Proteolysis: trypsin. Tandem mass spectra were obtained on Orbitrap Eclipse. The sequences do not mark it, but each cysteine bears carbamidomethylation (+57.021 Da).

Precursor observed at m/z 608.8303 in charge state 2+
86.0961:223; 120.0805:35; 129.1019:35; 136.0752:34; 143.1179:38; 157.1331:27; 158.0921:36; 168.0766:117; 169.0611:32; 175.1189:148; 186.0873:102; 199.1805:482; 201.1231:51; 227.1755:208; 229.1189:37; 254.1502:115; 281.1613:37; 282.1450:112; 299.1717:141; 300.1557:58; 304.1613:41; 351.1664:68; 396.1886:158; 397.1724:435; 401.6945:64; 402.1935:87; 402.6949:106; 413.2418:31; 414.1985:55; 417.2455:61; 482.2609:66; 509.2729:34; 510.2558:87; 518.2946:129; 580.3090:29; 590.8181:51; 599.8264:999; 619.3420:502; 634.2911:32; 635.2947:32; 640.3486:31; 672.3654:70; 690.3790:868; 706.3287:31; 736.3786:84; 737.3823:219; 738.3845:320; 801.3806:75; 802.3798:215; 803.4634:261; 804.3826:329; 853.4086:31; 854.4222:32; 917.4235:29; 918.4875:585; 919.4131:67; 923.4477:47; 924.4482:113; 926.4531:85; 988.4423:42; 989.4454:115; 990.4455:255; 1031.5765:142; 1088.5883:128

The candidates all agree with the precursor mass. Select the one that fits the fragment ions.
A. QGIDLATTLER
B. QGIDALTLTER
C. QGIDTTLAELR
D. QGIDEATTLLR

Option A: QGIDLATTLER.

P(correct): 0.99
Peak annotations: 599.8264 [precursor-H2O++] | 690.3790 [y6] | 918.4875 [y8] | 619.3420 [y5] | 397.1724 [b4-NH3] | 803.4634 [y7] | 86.0961 [immonium L/I] | 396.1886 [b4-H2O] | 175.1189 [y1] | 1031.5765 [y9] | 299.1717 [b3] | 518.2946 [y4] | 1088.5883 [y10] | 168.0766 [b2-H2O] | 282.1450 [b3-NH3] | 186.0873 [b2] | 510.2558 [b5-NH3] | 672.3654 [y6-H2O] | 417.2455 [y3] | 300.1557 [DLA internal] | 414.1985 [b4] | 201.1231 [ID-CO internal] | 304.1613 [y2] | 281.1613 [b3-H2O] | 229.1189 [ID internal] | 158.0921 [a2] | 509.2729 [b5-H2O] | 169.0611 [b2-NH3] | 413.2418 [IDLA internal] | 580.3090 [b6-H2O]